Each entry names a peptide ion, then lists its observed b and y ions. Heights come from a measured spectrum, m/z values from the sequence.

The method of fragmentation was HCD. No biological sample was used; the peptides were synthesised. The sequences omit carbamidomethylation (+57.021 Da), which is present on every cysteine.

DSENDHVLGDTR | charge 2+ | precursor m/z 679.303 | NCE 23
[175.1190,2%] y1
[276.1666,100%] y2
[399.2169,2%] y7++
[448.2150,13%] y4
[513.7518,9%] y9++
[561.2991,18%] y5
[578.2731,4%] y10++
[621.7891,29%] y11++
[660.3675,9%] y6
[698.2376,8%] b6
[797.3060,10%] b7
[797.4265,9%] y7
[910.3901,12%] b8
[1082.4385,70%] b10

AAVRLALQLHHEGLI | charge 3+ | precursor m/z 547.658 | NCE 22
[132.1019,27%] y1
[143.0815,1%] b2
[245.1860,5%] y2
[291.6897,2%] b6++
[302.2074,2%] y3
[353.1876,2%] y6++
[409.7296,3%] y7++
[412.2610,6%] b8++
[431.2500,2%] y4
[473.7589,2%] y8++
[530.3009,2%] y9++
[537.3326,3%] b10++
[568.3090,2%] y5
[582.3722,3%] b6
[605.8620,10%] b11++
[670.3833,8%] b12++
[695.4563,5%] b7
[698.8940,37%] b13++
[705.3679,7%] y6
[749.9463,3%] y13++
[755.4361,100%] b14++
[818.4519,6%] y7
[823.5148,6%] b8

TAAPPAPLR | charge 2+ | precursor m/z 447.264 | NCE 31
[173.0921,44%] b2
[175.1190,4%] y1
[244.1292,9%] b3
[277.1765,25%] y5++
[325.7029,100%] y6++
[341.1819,1%] b4
[361.2214,1%] y7++
[385.2558,10%] y3
[438.2347,1%] b5
[456.2929,8%] y4
[553.3456,98%] y5
[650.3984,66%] y6
[721.4355,17%] y7
[792.4727,1%] y8

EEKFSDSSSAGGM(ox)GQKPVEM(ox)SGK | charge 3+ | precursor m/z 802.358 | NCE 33
[147.1128,9%] y1
[204.1343,20%] y2
[259.0925,5%] b2
[291.1663,29%] y3
[387.1874,6%] b3
[438.2017,24%] y4
[446.2339,9%] y8++
[534.2559,36%] b4
[538.7739,8%] y10++
[567.2443,16%] y5
[612.2916,5%] y11++
[621.2878,7%] b5
[669.3130,9%] y13++
[736.3148,10%] b6
[748.3476,15%] y15++
[763.3655,100%] y7
[791.8636,14%] y16++
[835.3796,22%] y17++
[891.4604,14%] y8
[892.8931,12%] y18++
[936.4091,42%] y19++
[1009.9434,36%] y20++
[1076.5405,10%] y10

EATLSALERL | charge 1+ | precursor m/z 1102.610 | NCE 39
[132.1019,6%] y1
[201.0870,66%] b2
[288.2030,73%] y2
[302.1347,100%] b3
[415.2187,15%] b4
[417.2456,24%] y3
[502.2508,15%] b5
[573.2878,22%] b6
[688.3988,19%] y6
[801.4828,10%] y7
[971.5156,63%] b9
[973.5677,23%] y9

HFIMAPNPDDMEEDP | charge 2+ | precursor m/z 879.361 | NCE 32
[116.0706,100%] y1
[231.0975,56%] y2
[285.1346,48%] b2
[398.2187,49%] b3
[529.2592,22%] b4
[600.2963,83%] b5
[811.3920,67%] b7
[1138.4987,42%] b10
[1269.5391,28%] b11
[1642.6512,29%] b14

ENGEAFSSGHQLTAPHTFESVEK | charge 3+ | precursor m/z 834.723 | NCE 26
[147.1128,11%] y1
[244.0928,8%] b2
[276.1554,6%] y2
[430.1569,5%] b4
[537.2667,37%] y9++
[572.7853,6%] y10++
[812.4099,20%] y14++
[839.4146,9%] y7
[840.9207,11%] y15++
[884.4366,21%] y16++
[927.9527,100%] y17++
[1001.4869,82%] y18++
[1037.0055,96%] y19++
[1073.5262,39%] y9
[1130.0375,64%] y21++
[1178.5275,8%] b22++
[1245.6110,9%] y11

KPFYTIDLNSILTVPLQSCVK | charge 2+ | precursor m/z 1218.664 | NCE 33
[406.2119,10%] y3
[493.2439,23%] y4
[536.2867,11%] b4
[637.3344,11%] b5
[750.4185,10%] b6
[831.4393,100%] y7
[865.4454,11%] b7
[930.5077,14%] y8
[978.5295,12%] b8
[1031.5554,13%] y9
[1144.6394,12%] y10
[1458.7985,8%] y13
[1605.8887,13%] b14

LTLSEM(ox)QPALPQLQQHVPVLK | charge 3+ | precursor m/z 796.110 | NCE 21
[215.1390,11%] b2
[260.1969,2%] y2
[328.2231,3%] b3
[415.2551,4%] b4
[456.3181,13%] y4
[544.2977,4%] b5
[643.8826,40%] y11++
[691.3331,5%] b6
[692.4454,2%] y6
[700.4246,7%] y12++
[735.9432,3%] y13++
[784.4696,100%] y14++
[819.3917,12%] b7
[848.4988,18%] y15++
[916.4445,3%] b8
[916.4722,3%] b16++
[922.0165,41%] y16++
[966.0064,8%] b17++
[986.5378,20%] y17++
[987.4816,4%] b9
[1030.0538,50%] y18++
[1064.0670,3%] b19++
[1086.5959,24%] y19++
[1100.5657,9%] b10
[1120.6090,3%] b20++
[1137.1198,2%] y20++
[1286.7579,8%] y11

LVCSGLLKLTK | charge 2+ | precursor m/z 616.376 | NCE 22
[147.1128,7%] y1
[213.1598,24%] b2
[248.1605,6%] y2
[361.2445,7%] y3
[373.1904,15%] b3
[460.2224,2%] b4
[489.3395,2%] y4
[510.2995,100%] y9++
[559.8337,19%] y10++
[602.4236,3%] y5
[630.3279,5%] b6
[715.5076,2%] y6
[743.4120,2%] b7
[772.5291,8%] y7
[859.5612,23%] y8
[984.5911,7%] b9
[1019.5918,52%] y9
[1085.6387,9%] b10

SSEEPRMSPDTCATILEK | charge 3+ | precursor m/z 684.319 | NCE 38
[147.1128,100%] y1
[175.0713,53%] b2
[276.1554,51%] y2
[389.2395,80%] y3
[502.3235,21%] y4
[603.3712,19%] y5
[674.4083,53%] y6
[686.3104,12%] b6
[809.9000,44%] y14++
[834.4390,42%] y7
[904.3829,38%] b8
[935.4866,13%] y8
[1116.4626,40%] b10

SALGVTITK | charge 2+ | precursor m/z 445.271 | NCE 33
[147.1128,9%] y1
[159.0764,53%] b2
[248.1605,42%] y2
[272.1605,6%] b3
[281.1840,1%] y5++
[329.1819,4%] b4
[361.2445,18%] y3
[366.2367,5%] y7++
[428.2504,1%] b5
[462.2922,32%] y4
[561.3607,16%] y5
[618.3821,100%] y6
[731.4662,42%] y7
[802.5033,2%] y8

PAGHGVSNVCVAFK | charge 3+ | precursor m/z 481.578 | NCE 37
[147.1128,100%] y1
[169.0972,36%] b2
[182.0924,47%] b4++
[210.6031,32%] b5++
[226.1186,20%] b3
[260.1373,15%] b6++
[294.1812,53%] y2
[303.6534,17%] b7++
[360.6748,20%] b8++
[365.2183,50%] y3
[410.2090,13%] b9++
[420.1990,58%] b5
[464.2867,34%] y4
[519.2674,25%] b6
[606.2994,19%] b7
[624.3174,55%] y5
[720.3423,31%] b8
[723.3858,14%] y6